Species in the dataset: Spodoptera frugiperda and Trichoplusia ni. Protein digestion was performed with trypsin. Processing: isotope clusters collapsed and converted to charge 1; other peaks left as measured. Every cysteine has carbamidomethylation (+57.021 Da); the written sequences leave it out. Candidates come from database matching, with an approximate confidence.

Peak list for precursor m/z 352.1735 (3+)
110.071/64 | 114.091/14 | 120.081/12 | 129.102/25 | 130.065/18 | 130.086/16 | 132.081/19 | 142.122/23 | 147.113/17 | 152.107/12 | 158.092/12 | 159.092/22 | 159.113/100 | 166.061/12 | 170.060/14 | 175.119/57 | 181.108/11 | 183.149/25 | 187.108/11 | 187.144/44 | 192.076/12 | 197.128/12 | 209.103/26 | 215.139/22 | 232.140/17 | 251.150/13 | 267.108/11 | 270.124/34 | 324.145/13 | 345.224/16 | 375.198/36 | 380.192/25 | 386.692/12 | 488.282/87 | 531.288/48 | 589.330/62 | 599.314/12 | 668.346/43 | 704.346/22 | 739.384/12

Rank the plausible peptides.
EWAHGELGR
Estimated probability: 98%

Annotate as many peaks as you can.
{"175.119": "y1", "232.140": "y2", "345.224": "y3", "531.288": "y5", "668.346": "y6", "739.384": "y7", "158.092": "y1-NH3", "110.071": "imm. H", "159.092": "imm. W"}

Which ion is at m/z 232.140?
m/z 232.140, ion y2, the last 2 residues (GR), charge 1+.

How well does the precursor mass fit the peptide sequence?
The error is -0.5 ppm, given a calculated m/z of 352.1737.

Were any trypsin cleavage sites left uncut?
Zero missed sites.